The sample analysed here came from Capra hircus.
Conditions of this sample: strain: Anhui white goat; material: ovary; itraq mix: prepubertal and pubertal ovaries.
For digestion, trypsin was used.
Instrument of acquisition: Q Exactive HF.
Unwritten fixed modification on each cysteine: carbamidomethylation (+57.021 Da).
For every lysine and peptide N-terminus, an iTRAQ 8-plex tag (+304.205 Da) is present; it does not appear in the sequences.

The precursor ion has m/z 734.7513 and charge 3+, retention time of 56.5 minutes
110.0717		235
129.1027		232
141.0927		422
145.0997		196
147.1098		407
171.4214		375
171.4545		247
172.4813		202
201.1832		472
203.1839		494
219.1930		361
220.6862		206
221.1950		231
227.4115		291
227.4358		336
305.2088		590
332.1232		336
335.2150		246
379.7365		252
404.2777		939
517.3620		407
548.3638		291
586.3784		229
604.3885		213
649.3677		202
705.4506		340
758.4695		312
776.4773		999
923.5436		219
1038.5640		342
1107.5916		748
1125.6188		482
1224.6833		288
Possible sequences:
1. VLSTAFDSVLTSEKP	confident, 99%
Modified residues: only the fixed ones
Calculated mass: 2201.2405 Da
Precursor error: -3.8 ppm
Bond coverage: 10 of 14
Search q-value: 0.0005
Source protein: Integrin beta-1-binding protein 1 (ITGB1BP1, A0A452FC58)
Location: 185-199
Species: Capra hircus
Neutral mass: 2201.232 Da
Assignments: 548.3638 y2, 404.2777 b1, 517.3620 b2, 604.3885 b3, 705.4506 b4, 776.4773 b5, 923.5436 b6, 1038.5640 b7, 1125.6188 b8, 1224.6833 b9, 586.3784 b3-H2O, 758.4695 b5-H2O, 1107.5916 b8-H2O, 305.2088 intact tag